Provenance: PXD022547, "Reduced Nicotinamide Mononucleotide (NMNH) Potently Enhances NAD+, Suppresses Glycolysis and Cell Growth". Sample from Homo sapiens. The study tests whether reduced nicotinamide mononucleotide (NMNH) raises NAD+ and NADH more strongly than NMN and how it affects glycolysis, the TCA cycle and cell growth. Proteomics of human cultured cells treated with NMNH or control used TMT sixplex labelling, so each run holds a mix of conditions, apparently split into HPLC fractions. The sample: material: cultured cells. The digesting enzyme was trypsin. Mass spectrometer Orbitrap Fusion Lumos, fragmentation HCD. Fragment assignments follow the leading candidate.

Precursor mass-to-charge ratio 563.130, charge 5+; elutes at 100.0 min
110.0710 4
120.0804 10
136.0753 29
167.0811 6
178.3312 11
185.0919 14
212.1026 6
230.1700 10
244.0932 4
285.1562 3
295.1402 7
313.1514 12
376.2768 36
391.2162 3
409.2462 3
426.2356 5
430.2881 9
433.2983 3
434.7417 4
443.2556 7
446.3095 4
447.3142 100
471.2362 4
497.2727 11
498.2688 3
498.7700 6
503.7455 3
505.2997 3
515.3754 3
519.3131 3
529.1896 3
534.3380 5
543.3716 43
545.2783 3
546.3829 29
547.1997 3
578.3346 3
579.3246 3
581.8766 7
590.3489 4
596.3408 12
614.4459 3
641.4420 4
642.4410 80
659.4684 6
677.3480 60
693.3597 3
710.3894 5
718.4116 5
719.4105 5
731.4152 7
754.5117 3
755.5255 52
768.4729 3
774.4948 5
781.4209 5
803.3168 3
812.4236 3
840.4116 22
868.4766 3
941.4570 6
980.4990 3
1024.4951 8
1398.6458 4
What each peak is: 212.10 is int PN, 230.17 is intact tag, 244.09 is int QD, 285.16 is int AVN, 295.14 is int PNT-18, 313.15 is int PNT, 376.28 is y1, 426.24 is int IPNT, 430.29 is b2, 447.31 is y2, 497.27 is int PNTLA, 515.38 is a3, 543.37 is b3, 546.38 is y3, 596.34 is int PNTLAV, 614.45 is a4, 642.44 is b4, 659.47 is y4, 755.53 is b5, 774.49 is y5
Top candidate: [TMT6plex]-SLLVIPNTLAVNAAQDSTDLVAK[TMT6plex] (prob. 0.90)
PTMs: a TMT 6/10/11-plex tag on the N-terminus and a TMT 6/10/11-plex tag on K23
Elemental formula: C119[13C]8H217N29[15N]2O39
Theoretical neutral mass: 2810.6159 Da
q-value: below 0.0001
Protein match: T-complex protein 1 subunit alpha (TCP1, P17987)
Taxon: Homo sapiens
Precursor neutral mass: 2810.614 Da
Order not fixed by the main ion series: S1-L2, P6-T18